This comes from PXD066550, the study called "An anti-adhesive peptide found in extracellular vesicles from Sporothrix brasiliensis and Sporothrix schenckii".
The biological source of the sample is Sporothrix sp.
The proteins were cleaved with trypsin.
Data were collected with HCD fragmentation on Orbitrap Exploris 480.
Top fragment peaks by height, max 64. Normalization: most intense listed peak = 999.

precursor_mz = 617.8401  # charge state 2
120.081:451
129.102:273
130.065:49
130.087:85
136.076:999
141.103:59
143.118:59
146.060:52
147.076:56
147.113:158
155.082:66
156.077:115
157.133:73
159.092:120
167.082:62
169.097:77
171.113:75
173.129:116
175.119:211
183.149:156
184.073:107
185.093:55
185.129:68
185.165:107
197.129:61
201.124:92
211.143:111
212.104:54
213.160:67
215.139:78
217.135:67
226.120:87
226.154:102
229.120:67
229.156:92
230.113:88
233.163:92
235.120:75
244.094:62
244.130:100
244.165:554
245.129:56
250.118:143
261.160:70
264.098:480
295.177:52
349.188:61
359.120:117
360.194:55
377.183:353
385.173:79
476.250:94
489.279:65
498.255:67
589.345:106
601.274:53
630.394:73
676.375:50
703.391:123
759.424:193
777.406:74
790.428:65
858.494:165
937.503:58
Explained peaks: y1 +K at 147.11 | y2 +P at 244.17 | y7 at 759.42 | y8 +V at 858.49 | b2 +(carb)-GY at 264.10 | b3 +L at 377.18 | b4 +V at 476.25 | y1-H2O at 129.10 | y1-NH3 at 130.09 | y2-H2O at 226.15 | a3 at 349.19 | immonium Y at 136.08
Peptide matches:
#1 (carb)-GYLVESVSIPK (fairly high)
Error: +4.2 ppm
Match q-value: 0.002
Precursor neutral mass: 1233.666 Da
Stretches of unproven order: G1-Y2, E5-I9